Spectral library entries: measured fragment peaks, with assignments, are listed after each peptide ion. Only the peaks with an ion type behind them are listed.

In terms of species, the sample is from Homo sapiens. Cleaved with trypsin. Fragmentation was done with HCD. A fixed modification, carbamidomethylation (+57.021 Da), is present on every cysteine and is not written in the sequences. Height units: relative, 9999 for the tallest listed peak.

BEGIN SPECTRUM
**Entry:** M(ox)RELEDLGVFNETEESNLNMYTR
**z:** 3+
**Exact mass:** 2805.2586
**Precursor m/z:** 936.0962
Product m/z, height, assignment
243.133, 897, int EL
262.119, 1320, int FN
276.166, 3051, y_2+
391.161, 913, int FNE
439.231, 3058, y_3+
570.273, 2639, y_4+
684.310, 5591, y_5+
790.335, 4450, b_6+
792.351, 841, y_13-NH3++
797.402, 3770, y_6+
896.454, 1145, b_8-CH4SO+
903.430, 2618, b_7+
911.439, 4218, y_7+
960.443, 6707, b_8+
998.477, 9965, y_8+
1031.524, 2240, a_9+
1059.517, 9999, b_9+
1109.526, 900, y_9-H2O+
1110.523, 1158, y_9-H2O+ M+1
1127.515, 7421, y_9+
1142.583, 2673, b_10-CH4SO+
1178.584, 855, a_10+
1206.572, 3968, b_10+
1256.555, 5435, y_10+
1357.607, 6525, y_11+
1600.697, 1133, y_13+
END SPECTRUM
Estimated probability: 99%